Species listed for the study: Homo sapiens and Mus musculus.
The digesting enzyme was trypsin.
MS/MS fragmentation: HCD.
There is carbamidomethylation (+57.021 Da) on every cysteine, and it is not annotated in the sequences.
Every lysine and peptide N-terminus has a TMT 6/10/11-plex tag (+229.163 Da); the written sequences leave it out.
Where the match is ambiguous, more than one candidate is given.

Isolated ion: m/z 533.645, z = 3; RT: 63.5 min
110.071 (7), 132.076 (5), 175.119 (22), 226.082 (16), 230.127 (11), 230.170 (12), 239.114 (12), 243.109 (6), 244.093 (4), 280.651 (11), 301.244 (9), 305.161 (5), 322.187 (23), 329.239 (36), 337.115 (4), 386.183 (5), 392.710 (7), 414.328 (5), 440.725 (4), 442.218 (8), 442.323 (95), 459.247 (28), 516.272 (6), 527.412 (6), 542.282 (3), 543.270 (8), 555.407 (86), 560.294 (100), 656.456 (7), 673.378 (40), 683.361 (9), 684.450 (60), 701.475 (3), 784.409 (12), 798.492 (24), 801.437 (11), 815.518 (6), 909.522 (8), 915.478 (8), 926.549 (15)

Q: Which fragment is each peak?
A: y1+ at 175.119, y2+ at 322.187, y3+ at 459.247, y3++ at 230.127, y4+ at 560.294, y4++ at 280.651, y5+ at 673.378, y6+ at 801.437, y7+ at 915.478, b1+ at 329.239, b2+ at 442.323, b3+ at 555.407, b4+ at 684.450, b5+ at 798.492, b6+ at 926.549, y2-NH3+ at 305.161, y3-NH3+ at 442.218, y4-H2O+ at 542.282, y4-NH3+ at 543.270, y6-NH3+ at 784.409, y6-NH3++ at 392.710, b6-NH3+ at 909.522, a1+ at 301.244, a2+ at 414.328, a3+ at 527.412, a4+ at 656.456, internal EN-H2O at 226.082, internal TH at 239.114, internal NQ at 243.109, internal EN at 244.093, internal THF at 386.183, immonium H at 110.071, tag ion at 230.170

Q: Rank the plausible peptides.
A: VLLENQITHFR (99%)

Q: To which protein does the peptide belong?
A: Calcium-dependent secretion activator 1 (CADPS, Q9ULU8, Homo sapiens), residues 788 to 798 (shared; other genes: 1).

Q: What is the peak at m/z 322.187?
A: The signal at m/z 322.187 is annotated y2+: the last 2 residues (FR), charge 1+.

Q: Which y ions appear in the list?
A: y1, y2, y3, y4, y5, y6 and y7.